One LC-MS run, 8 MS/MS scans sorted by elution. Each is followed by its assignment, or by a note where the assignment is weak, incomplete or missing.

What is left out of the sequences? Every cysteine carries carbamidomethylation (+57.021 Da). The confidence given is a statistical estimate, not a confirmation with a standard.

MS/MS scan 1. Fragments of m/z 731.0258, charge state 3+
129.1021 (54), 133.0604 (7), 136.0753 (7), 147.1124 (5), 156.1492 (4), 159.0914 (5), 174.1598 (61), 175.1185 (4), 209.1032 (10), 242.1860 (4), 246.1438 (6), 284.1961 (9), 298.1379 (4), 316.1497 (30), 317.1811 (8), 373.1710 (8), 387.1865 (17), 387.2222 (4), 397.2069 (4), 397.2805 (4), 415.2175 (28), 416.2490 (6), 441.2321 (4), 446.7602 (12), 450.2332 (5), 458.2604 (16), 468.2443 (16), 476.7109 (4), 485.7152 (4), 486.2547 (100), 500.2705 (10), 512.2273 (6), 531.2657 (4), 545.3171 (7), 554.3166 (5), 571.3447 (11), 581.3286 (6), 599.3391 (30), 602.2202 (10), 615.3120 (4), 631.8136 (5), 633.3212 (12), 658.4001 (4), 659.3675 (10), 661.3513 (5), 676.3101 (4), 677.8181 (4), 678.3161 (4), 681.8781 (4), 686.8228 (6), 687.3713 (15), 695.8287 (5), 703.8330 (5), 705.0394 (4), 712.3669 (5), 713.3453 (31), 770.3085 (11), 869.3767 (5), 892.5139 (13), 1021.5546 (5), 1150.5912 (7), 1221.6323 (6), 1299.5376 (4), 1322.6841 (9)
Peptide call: HAYDDPAVTAEEPHIWIAR - 0.99
Formula: C99H143N27O30
Stretches of unproven order: H1-A2, Y3-D5, P6-A7, P13-H14, W16-A18
Fragment assignments: y1 175.1185, y4 545.3171, y5 658.4001, y7 892.5139, y7^2+ 446.7602, y8 1021.5546, y9 1150.5912, y10 1221.6323, y11 1322.6841, b2 209.1032, b5 602.2202, b7 770.3085, b8 869.3767, b9^2+ 485.7152, b12 1299.5376, b9-H2O^2+ 476.7109, b10-H2O^2+ 512.2273, imm. Y 136.0753, imm. W 159.0914

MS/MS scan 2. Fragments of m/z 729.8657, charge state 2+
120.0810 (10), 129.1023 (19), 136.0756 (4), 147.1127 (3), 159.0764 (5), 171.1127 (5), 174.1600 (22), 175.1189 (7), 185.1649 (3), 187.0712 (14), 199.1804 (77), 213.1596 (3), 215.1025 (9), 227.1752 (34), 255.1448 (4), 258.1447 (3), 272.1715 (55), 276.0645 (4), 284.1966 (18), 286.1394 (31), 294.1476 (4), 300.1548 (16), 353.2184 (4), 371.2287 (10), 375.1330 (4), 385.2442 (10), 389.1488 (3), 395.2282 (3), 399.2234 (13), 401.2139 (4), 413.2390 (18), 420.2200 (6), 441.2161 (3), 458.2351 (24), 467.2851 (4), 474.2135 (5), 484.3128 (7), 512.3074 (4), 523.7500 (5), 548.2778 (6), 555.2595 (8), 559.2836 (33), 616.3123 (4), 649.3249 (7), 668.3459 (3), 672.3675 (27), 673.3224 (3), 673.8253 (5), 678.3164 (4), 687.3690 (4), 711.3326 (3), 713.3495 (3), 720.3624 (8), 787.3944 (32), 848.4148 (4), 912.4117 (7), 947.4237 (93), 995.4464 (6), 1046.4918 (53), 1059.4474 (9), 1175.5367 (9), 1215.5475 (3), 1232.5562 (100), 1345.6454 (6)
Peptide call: LLGEVCDLTGEPR - 0.99
Formula: C61H103N17O22S
Stretches of unproven order: none
Fragment assignments: y1 175.1189, y2 272.1715, y3 401.2139, y4 458.2351, y5 559.2836, y6 672.3675, y7 787.3944, y8 947.4237, y8^2+ 474.2135, y9 1046.4918, y9^2+ 523.7500, y10 1175.5367, y11 1232.5562, y12 1345.6454, y12^2+ 673.3224, b2 227.1752, b3 284.1966, b4 413.2390, b5 512.3074, y2-NH3 255.1448, b4-H2O 395.2282, a2 199.1804, a4 385.2442, a5 484.3128, int(TG) 159.0764, int(LG) 171.1127, int(GE) 187.0712, int(CD) 276.0645, int(LGE) 300.1548, int(VCD) 375.1330, int(EVC) 389.1488, y12^2+ iso1 673.8253
Further peaks fit a co-eluting peptide: VDALM(ox)DEINFM(ox)K, charge 2, m/z 729.34; its peaks: y1 147.1127, b2 215.1025, b3 286.1394, y2 294.1476, b4 399.2234, y3 441.2161, y4 555.2595, y5 668.3459, y7 912.4117, y8 1059.4474

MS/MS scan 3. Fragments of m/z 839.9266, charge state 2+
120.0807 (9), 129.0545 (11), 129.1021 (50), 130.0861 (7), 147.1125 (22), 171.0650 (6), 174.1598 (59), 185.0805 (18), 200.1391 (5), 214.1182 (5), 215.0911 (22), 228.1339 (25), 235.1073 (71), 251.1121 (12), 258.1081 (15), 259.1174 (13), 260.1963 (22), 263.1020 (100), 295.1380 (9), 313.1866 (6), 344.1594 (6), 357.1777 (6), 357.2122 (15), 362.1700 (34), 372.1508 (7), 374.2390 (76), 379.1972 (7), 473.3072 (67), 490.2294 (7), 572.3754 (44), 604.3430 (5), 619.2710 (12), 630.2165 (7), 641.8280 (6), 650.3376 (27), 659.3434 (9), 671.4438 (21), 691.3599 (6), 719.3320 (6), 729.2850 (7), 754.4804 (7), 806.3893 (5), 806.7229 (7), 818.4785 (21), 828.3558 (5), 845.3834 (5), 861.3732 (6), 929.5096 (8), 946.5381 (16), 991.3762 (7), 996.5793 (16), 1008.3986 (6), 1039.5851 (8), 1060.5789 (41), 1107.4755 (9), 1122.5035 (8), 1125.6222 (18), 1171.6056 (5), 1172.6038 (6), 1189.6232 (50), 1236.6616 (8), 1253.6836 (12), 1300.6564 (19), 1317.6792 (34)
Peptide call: DFVQENQM(ox)VVVNIK - 0.99
Formula: C73H119N19O24S
Stretches of unproven order: D1-F2
Fragment assignments: y1 147.1125, y2 260.1963, y3 374.2390, y4 473.3072, y5 572.3754, y6 671.4438, y7 818.4785, y8 946.5381, y9 1060.5789, y10 1189.6232, y11 1317.6792, y11^2+ 659.3434, b2 263.1020, b3 362.1700, b4 490.2294, b5 619.2710, b7 861.3732, b8 1008.3986, b9 1107.4755, y1-H2O 129.1021, y1-NH3 130.0861, y3-NH3 357.2122, y7-CH4SO 754.4804, y8-NH3 929.5096, y9-CH4SO 996.5793, y10-CH4SO 1125.6222, y10-H2O 1171.6056, y10-NH3 1172.6038, y11-CH4SO 1253.6836, y11-NH3 1300.6564, y11-H2O^2+ 650.3376, b3-H2O 344.1594, b8-NH3 991.3762, a2 235.1073, int(VQ-CO) 200.1391, int(VN) 214.1182, int(VQ) 228.1339, int(QE) 258.1081, int(VVN) 313.1866, int(VQE) 357.1777, int(QEN) 372.1508, imm. F 120.0807

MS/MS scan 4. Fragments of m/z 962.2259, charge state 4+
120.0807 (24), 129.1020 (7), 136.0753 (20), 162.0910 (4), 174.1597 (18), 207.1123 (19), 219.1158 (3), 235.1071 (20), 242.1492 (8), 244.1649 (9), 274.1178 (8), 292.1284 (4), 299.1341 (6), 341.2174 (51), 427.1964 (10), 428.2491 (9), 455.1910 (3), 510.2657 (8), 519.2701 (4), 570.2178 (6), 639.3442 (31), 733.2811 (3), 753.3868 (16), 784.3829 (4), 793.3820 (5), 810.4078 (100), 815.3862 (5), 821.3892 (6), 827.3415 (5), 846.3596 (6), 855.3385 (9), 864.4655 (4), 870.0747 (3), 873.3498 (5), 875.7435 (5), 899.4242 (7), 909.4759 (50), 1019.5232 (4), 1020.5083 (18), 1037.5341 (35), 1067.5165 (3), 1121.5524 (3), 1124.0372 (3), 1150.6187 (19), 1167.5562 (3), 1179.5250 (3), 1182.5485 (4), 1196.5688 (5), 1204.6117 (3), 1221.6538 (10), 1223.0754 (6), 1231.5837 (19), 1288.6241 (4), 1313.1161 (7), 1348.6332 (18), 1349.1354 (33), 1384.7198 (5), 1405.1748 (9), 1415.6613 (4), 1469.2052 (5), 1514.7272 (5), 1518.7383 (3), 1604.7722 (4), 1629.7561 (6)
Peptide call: FSGYDYLYAVHVVDKPAYSASQYAIQVGNPNSPPK - 0.99
Formula: C178H257N43O53
Stretches of unproven order: F1-S2, Y8-V10, H11-V12, K15-A20, P30-N31, P34-K35
Fragment assignments: y2 244.1649, y3 341.2174, y4 428.2491, y6 639.3442, y7 753.3868, y8 810.4078, y9 909.4759, y10 1037.5341, y10^2+ 519.2701, y11 1150.6187, y12 1221.6538, y13 1384.7198, b2 235.1071, b3 292.1284, b4 455.1910, b5 570.2178, b6 733.2811, b7 846.3596, b10 1179.5250, b12 1415.6613, b13 1514.7272, b14 1629.7561, b14^2+ 815.3862, b20^2+ 1124.0372, b21^2+ 1167.5562, b22^2+ 1231.5837, b22^3+ 821.3892, b23^2+ 1313.1161, b23^3+ 875.7435, b24^2+ 1348.6332, b24^3+ 899.4242, b25^2+ 1405.1748, b26^2+ 1469.2052, b27^2+ 1518.7383, y1-H2O 129.1020, y8-NH3 793.3820, y10-H2O 1019.5232, y10-NH3 1020.5083, y10-H2O^2+ 510.2657, b3-H2O 274.1178, b22-NH3^2+ 1223.0754, a2 207.1123, a4 427.1964, int(IQ) 242.1492, int(PNS) 299.1341, imm. F 120.0807, imm. Y 136.0753, b24^2+ iso1 1349.1354

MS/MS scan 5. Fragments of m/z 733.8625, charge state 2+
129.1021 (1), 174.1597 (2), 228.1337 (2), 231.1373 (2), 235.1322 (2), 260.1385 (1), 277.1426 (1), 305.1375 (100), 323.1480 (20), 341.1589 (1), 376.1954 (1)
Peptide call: LNFADLVM(ox)TPSDK - 0.60; other - 0.40
Fragment assignments: b2 228.1337, y1-H2O 129.1021

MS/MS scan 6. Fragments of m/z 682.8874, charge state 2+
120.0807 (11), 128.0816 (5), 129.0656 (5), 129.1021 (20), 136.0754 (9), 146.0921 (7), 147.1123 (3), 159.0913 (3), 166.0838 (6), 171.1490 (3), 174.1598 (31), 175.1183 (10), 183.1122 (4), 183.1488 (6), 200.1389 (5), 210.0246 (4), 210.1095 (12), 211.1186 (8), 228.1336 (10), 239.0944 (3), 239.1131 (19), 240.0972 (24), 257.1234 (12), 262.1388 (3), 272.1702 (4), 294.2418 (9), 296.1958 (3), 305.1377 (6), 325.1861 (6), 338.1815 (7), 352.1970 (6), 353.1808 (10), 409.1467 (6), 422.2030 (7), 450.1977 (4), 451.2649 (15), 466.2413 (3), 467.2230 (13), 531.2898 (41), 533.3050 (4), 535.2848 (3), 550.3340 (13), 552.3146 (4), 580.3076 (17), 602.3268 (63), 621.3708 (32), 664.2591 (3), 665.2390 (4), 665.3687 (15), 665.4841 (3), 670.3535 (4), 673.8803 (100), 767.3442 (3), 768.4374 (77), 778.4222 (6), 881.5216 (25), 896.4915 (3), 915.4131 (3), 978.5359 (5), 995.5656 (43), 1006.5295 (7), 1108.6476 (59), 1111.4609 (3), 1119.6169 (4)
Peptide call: QQLNIFAVIYR - 0.99
Formula: C64H101N17O16
Stretches of unproven order: none
Fragment assignments: y1 175.1183, y2 338.1815, y3 451.2649, y4 550.3340, y5 621.3708, y6 768.4374, y7 881.5216, y8 995.5656, y9 1108.6476, b2 257.1234, y4-NH3 533.3050, y8-NH3 978.5359, b2-H2O 239.1131, b2-NH3 240.0972, b3-H2O 352.1970, b3-NH3 353.1808, b4-H2O 466.2413, b4-NH3 467.2230, b5-NH3 580.3076, b8-H2O 896.4915, precursor-H2O^2+ 673.8803, int(LN-CO) 200.1389, int(LN) 228.1336, imm. F 120.0807, imm. Y 136.0754

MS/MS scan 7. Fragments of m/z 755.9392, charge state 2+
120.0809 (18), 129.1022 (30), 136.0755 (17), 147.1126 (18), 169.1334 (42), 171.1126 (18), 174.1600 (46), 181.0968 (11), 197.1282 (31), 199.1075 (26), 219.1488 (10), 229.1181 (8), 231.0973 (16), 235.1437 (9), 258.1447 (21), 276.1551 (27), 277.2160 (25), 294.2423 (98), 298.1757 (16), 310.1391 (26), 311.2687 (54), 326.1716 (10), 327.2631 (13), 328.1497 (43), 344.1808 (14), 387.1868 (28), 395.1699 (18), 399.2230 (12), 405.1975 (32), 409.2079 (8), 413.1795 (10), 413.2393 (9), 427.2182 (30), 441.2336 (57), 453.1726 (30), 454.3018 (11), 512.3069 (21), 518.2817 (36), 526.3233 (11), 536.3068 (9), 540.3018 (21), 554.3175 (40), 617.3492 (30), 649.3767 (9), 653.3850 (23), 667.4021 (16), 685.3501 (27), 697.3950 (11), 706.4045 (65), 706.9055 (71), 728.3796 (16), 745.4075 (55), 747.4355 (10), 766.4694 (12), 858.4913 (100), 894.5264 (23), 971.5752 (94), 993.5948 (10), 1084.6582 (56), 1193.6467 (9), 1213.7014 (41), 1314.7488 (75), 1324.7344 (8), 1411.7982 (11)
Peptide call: VPTELLIQVIEEK - 0.99
Formula: C69H119N15O22
Stretches of unproven order: none
Fragment assignments: y1 147.1126, y2 276.1551, y3 405.1975, y4 518.2817, y5 617.3492, y6 745.4075, y7 858.4913, y8 971.5752, y9 1084.6582, y10 1213.7014, y11 1314.7488, y12 1411.7982, y12^2+ 706.4045, b2 197.1282, b3 298.1757, b4 427.2182, b5 540.3018, b6 653.3850, b7 766.4694, b8 894.5264, b9 993.5948, y1-H2O 129.1022, y2-H2O 258.1447, y3-H2O 387.1868, y6-NH3 728.3796, y12-H2O^2+ 697.3950, b4-H2O 409.2079, a2 169.1334, a4 399.2230, a5 512.3069, int(PT-CO) 171.1126, int(PT-H2O) 181.0968, int(PT) 199.1075, int(TE) 231.0973, int(PTE-H2O) 310.1391, int(TEL-H2O) 326.1716, int(PTE) 328.1497, int(TEL) 344.1808, int(PTEL) 441.2336, int(LIQV) 454.3018, int(PTELL) 554.3175, int(PTELLI) 667.4021, y12^2+ iso1 706.9055

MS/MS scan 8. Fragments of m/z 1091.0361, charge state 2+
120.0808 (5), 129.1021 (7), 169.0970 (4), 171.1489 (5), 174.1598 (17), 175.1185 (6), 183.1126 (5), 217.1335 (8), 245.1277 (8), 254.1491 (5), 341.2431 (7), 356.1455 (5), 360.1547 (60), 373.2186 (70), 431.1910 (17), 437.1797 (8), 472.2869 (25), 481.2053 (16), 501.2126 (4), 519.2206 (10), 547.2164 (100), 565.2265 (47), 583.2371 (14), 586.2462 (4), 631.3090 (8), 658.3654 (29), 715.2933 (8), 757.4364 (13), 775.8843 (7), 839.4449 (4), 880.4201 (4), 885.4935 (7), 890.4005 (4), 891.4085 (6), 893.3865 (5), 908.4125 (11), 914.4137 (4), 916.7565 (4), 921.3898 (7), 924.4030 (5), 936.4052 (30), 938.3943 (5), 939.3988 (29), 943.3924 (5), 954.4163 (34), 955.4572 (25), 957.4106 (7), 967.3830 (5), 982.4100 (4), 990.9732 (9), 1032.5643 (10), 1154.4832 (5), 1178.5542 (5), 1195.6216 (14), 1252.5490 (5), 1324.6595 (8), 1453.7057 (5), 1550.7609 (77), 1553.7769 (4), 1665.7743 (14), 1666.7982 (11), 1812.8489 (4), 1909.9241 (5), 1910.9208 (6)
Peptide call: ISAPFDPEEYFQVWVPTR - 0.99
Formula: C104H145N23O29
Stretches of unproven order: I1-S2, P16-T17
Fragment assignments: y1 175.1185, y3 373.2186, y4 472.2869, y5 658.3654, y6 757.4364, y7 885.4935, y8 1032.5643, y9 1195.6216, y10 1324.6595, y11 1453.7057, y12 1550.7609, y12^2+ 775.8843, y13 1665.7743, y14 1812.8489, y15 1909.9241, y15^2+ 955.4572, y16^2+ 990.9732, b6 631.3090, b2-H2O 183.1126, b3-H2O 254.1491, int(PEE) 356.1455, int(PFD) 360.1547, int(APFD) 431.1910, int(PFDPE) 586.2462, int(PFDPEE) 715.2933, imm. F 120.0808, y15 iso1 1910.9208

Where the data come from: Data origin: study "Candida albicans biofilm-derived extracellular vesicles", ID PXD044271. The sample material stems from Candida albicans. Conditions of this sample: strain: SC5314; material: biofilm-derived extracellular vesicles; medium: RPMI 1640 with HEPES; time: 48 h biofilm growth. The digest was prepared with trypsin. Data were collected on Q Exactive HF.